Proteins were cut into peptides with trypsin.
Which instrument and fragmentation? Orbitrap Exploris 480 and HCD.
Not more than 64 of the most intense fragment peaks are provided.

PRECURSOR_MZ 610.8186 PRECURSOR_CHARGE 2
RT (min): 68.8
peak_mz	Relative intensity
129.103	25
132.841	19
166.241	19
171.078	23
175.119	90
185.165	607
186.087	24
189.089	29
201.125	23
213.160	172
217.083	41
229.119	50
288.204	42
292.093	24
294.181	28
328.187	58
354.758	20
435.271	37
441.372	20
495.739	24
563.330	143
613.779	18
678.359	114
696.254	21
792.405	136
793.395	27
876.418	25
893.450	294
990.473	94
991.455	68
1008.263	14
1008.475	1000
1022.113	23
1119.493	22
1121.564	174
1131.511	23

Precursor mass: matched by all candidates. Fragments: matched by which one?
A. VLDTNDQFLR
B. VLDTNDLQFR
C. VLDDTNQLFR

A: VLDTNDQFLR. b and y ions matched to peaks: 11 for A, 9 for B and 8 for C.

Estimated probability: 99%
Fragment ions:
* 175.119 = y1
* 185.165 = a2
* 189.089 = int DT-CO
* 201.125 = int LD-CO
* 213.160 = b2
* 217.083 = int DT
* 229.119 = int LD
* 288.204 = y2
* 328.187 = b3
* 435.271 = y3
* 495.739 = y8-H2O^2
* 563.330 = y4
* 678.359 = y5
* 792.405 = y6
* 876.418 = y7-NH3
* 893.450 = y7
* 990.473 = y8-H2O
* 991.455 = y8-NH3
* 1008.475 = y8
* 1121.564 = y9